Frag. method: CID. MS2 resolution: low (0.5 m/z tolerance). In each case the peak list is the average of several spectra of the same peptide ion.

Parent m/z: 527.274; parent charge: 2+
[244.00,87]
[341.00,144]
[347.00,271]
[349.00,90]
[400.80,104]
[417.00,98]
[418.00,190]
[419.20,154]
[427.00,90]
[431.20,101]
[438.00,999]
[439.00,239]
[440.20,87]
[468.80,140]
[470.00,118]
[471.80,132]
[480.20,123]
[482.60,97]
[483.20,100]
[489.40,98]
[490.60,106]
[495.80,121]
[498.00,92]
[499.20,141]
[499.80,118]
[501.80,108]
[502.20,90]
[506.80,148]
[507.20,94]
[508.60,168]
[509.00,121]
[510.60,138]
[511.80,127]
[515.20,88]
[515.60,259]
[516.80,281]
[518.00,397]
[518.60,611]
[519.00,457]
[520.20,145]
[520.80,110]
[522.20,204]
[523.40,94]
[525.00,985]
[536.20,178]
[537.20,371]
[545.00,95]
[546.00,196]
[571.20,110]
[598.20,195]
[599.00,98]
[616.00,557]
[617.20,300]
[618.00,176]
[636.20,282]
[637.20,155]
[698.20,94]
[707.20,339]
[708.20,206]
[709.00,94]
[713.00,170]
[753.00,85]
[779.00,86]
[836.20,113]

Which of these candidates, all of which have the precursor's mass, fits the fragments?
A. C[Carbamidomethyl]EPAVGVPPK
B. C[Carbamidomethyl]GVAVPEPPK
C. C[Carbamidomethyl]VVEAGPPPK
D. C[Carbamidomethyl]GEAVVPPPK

C[Carbamidomethyl]GEAVVPPPK, listed as D. Tally of matched b and y ions: 4 for A, 6 for B, 5 for C and 13 for D.

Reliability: 99%
Fragment annotation: 438.00 = y4; 616.00 = b6; 519.00 = precursor-NH3 2+; 518.00 = precursor-H2O 2+; 537.20 = y5; 707.20 = y7; 636.20 = y6; 347.00 = b3; 439.00 = y4 M+1; 418.00 = b4; 713.00 = b7; 637.20 = y6 M+1; 341.00 = y3; 836.20 = y8; 244.00 = y2